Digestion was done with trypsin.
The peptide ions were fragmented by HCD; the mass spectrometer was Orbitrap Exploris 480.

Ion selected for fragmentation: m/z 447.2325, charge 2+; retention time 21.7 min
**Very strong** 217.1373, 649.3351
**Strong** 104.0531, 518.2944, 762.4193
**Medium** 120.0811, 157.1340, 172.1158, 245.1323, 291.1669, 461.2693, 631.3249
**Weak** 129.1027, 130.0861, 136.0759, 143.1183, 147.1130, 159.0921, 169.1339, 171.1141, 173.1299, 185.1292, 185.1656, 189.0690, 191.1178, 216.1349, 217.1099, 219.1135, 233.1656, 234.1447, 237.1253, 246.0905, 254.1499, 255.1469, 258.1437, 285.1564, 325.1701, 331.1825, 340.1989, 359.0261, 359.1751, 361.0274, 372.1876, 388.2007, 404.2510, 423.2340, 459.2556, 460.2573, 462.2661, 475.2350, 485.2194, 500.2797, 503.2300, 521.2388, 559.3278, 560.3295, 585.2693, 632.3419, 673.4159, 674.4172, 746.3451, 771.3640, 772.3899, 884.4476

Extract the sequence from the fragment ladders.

The precursor is at m/z 447.2325, its charge is 2+, and its neutral mass is 892.450 Da.

Reading from the C-terminal end, the y series starts at water plus a proton (19.018):
y1 147.1130: +128.0952 = K
y2 234.1447: +87.0317 = S
y3 291.1669: +57.0222 = G
y4 404.2510: +113.0841 = L/I
y5 461.2693: +57.0183 = G
y6 518.2944: +57.0251 = G
y7 649.3351: +131.0407 = M
y8 762.4193: +113.0842 = L/I
Last y -> MH+ (whole peptide): 131.04 = M

Peptide: MLMGGLGSK | calculated mass: 892.451 Da. The ladders do not distinguish L from I.

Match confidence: 99%
Assignments: immonium M = 104.05; y1-H2O = 129.10; y1-NH3 = 130.09; int GL-CO = 143.12; y1 = 147.11; int GL = 171.11; int MG = 189.07; y2-H2O = 216.13; a2 = 217.14; y2 = 234.14; b2 = 245.13; int MGG = 246.09; int LGS = 258.14; int GGLG = 285.16; y3 = 291.17; y7++ = 325.17; int LMGG = 359.18; y4 = 404.25; y5 = 461.27; y6-H2O = 500.28; y6 = 518.29; y7-H2O = 631.32; y7 = 649.34; y8 = 762.42